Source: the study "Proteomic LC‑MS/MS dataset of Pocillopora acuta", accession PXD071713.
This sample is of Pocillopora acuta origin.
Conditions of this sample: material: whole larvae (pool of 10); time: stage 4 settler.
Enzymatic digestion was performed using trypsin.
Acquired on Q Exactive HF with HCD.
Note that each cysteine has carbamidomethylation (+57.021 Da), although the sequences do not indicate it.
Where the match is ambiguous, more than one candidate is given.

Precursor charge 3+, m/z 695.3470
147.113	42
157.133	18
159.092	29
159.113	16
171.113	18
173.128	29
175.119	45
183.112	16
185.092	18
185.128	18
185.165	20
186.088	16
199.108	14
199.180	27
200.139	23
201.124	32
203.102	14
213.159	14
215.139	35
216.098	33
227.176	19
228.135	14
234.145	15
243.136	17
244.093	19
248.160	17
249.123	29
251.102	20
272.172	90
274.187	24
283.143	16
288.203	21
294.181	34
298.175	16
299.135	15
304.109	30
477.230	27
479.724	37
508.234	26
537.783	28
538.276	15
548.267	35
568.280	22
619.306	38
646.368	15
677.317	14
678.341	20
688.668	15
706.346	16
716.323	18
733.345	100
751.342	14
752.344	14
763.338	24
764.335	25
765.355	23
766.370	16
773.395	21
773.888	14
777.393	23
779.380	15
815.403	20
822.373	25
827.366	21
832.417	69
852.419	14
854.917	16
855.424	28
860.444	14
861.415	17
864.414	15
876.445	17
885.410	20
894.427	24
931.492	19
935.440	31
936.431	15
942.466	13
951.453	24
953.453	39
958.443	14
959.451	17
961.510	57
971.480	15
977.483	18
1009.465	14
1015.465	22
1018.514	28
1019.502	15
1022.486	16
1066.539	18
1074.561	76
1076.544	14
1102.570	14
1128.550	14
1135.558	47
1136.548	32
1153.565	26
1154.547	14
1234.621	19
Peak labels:
y7 733.345
y8 832.417
b11-H2O 1135.558
y1 147.113
b9 953.453
y6 619.306
y5 548.267
b9-H2O 935.440
imm(W) 159.092
y10 1018.514
y4 477.230
b11 1153.565
b11-H2O^2 568.280
y9 931.492
b12-H2O 1234.621
b10 1066.539
a2 157.133
y7-NH3 716.323
b2 185.128
y2 234.145
b7 779.380
b17-H2O^2 852.419
Proposed peptide: LAWVGHDSSISVVNAANESK, good, 90%
Elemental formula: C90H142N26O31 | Theoretical neutral mass: 2083.0334 Da | Mass error: -6.8 ppm | Backbone bonds with an ion: 12 of 19 | Order not fixed by the main ion series: L1-A2, W3-D7, N17-E18